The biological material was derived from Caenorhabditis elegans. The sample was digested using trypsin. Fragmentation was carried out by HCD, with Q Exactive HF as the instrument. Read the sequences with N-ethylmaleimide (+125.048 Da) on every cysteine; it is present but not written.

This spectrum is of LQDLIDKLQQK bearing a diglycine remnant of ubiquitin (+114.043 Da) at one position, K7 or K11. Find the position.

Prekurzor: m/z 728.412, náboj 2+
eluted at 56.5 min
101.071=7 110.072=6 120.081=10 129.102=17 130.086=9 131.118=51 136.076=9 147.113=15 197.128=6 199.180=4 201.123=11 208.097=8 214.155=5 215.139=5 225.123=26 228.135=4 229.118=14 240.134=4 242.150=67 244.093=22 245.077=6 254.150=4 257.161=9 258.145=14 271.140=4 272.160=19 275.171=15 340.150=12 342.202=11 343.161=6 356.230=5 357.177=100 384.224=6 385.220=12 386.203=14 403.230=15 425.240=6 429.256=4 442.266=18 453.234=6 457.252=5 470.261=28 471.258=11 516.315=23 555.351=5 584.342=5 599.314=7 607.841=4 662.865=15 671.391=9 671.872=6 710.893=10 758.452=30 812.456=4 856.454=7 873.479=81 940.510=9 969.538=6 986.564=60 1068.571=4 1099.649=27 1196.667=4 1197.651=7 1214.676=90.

Answer: K7 (LQDLIDK(gg)LQQK). K7, not K11, is consistent with y1 at 147.113, y3 at 403.230 and y4 at 516.315.

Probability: 0.99
Matched peaks: 147.113: y1, 275.171: y2, 403.230: y3, 516.315: y4, 758.452: y5, 873.479: y6, 986.564: y7, 1099.649: y8, 1214.676: y9, 607.841: y9(2+), 671.872: y10(2+), 242.150: b2, 357.177: b3, 470.261: b4, 940.510: b7, 129.102: y1-18, 130.086: y1-17, 257.161: y2-18, 258.145: y2-17, 385.220: y3-18, 386.203: y3-17, 856.454: y6-17, 969.538: y7-17, 1196.667: y9-18, 1197.651: y9-17, 662.865: y10-18(2+), 225.123: b2-17, 340.150: b3-17, 453.234: b4-17, 214.155: a2, 442.266: a4, 201.123: int DL-28, 229.118: int DL, 244.093: int QD, 342.202: int DLI, 356.230: int K(gg)L, 471.258: int IDK(gg), 584.342: int LIDK(gg), 599.314: int DK(gg)LQ, 101.071: imm Q